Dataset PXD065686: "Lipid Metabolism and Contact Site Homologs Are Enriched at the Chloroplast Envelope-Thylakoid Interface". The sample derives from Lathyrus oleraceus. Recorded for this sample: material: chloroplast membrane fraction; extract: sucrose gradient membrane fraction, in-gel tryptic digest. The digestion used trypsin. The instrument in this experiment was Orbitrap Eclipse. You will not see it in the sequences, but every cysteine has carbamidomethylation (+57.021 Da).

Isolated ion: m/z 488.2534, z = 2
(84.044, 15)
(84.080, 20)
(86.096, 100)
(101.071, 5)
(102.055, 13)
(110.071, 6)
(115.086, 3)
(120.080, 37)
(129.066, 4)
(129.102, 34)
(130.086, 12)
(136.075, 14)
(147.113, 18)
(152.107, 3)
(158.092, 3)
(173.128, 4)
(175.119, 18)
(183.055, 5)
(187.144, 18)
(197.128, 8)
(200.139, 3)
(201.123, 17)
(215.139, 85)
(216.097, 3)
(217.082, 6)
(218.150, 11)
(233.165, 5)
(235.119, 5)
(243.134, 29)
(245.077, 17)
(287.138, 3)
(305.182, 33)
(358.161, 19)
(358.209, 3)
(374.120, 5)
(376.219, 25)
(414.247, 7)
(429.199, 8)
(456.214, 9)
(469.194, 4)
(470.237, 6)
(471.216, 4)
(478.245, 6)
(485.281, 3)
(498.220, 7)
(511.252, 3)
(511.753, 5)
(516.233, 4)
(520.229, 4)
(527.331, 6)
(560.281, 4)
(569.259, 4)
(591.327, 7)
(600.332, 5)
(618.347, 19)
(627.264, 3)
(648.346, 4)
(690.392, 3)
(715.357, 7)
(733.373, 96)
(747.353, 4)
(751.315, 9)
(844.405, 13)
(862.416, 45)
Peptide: LEDELASAK (confident, 99%)
PTMs: none
Elemental formula: C41H70N10O17
Error: +0.2 ppm
Share of listed intensity explained: 73%
Backbone bonds with an ion: 7 of 8
Order taken from the database: E4-L5
Annotation:
ion	m/z
y(1)	147.113
y(2)	218.150
y(3)	305.182
y(4)	376.219
y(6)	618.347
y(7)	733.373
y(8)	862.416
b(2)	243.134
b(3)	358.161
y(1)-H2O	129.102
y(1)-NH3	130.086
y(2)-H2O	200.139
y(2)-NH3	201.123
y(4)-H2O	358.209
y(6)-H2O	600.332
y(7)-H2O	715.357
y(8)-H2O	844.405
b(4)-H2O	469.194
a(2)	215.139
internal ED-CO	217.082
internal ED	245.077
internal EDE	374.120
internal DELA	429.199
E-H2O immonium	84.044
K-NH3 immonium	84.080
L/I immonium	86.096
E immonium	102.055